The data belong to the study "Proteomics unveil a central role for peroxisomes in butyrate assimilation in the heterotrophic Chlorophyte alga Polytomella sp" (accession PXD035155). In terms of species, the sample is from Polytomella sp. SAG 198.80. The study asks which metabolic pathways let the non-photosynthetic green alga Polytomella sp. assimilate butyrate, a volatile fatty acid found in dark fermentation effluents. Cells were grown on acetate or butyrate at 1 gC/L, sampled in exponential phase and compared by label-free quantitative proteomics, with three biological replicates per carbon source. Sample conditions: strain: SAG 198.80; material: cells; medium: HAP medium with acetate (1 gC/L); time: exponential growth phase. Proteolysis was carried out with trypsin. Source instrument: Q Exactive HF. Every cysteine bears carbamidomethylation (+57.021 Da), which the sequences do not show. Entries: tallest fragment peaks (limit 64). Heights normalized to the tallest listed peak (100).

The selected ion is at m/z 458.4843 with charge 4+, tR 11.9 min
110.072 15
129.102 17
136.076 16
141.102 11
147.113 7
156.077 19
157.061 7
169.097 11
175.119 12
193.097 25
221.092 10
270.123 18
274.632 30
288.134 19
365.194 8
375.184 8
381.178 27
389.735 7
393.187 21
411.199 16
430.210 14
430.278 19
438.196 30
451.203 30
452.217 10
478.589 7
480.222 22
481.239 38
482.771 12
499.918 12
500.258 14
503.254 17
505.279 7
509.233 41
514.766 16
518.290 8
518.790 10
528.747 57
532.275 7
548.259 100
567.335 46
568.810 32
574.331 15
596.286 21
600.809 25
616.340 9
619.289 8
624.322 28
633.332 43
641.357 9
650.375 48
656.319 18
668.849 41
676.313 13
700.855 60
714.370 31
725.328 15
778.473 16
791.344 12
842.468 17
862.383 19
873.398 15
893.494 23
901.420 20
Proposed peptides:
- GYIPAETAADKM(+15.99)HGVVR, probability 99%
Molecular formula: C79H127N23O25S
Theoretical neutral mass: 1829.9094 Da
Explained intensity: 35%
Backbone bonds with an ion: 10 of 16
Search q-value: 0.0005
Source protein: 1-deoxy-D-xylulose-5-phosphate synthase (PPAR00522_LOCUS18701, A0A7S0YPI9)
Position in protein: 420-436
Order not fixed by the main ion series: G1-Y2, A5-E6, T7-A8, A9-D10, G14-V16
Peak annotations: y13^2 (700.855), y6-64 (650.375), y5 (567.335), y13-64^2 (668.849), y11-64^2 (568.810), y6 (714.370), a2 (193.097), y11^2 (600.809), y8-64 (893.494), y4 (430.278), y12-18^2 (656.319), y7 (842.468), imm(Y) (136.076), y9^2 (514.766), imm(H) (110.072), y1 (175.119), y9-64^2 (482.771), y14^3 (499.918), b2 (221.092)
Another precursor seems to contribute: EWPPADGAPASHH/3 at m/z 457.87, with y1 (156.077), y4 (451.203), y5 (548.259), y6 (619.289), y7 (676.313), y8 (791.344), y9 (862.383)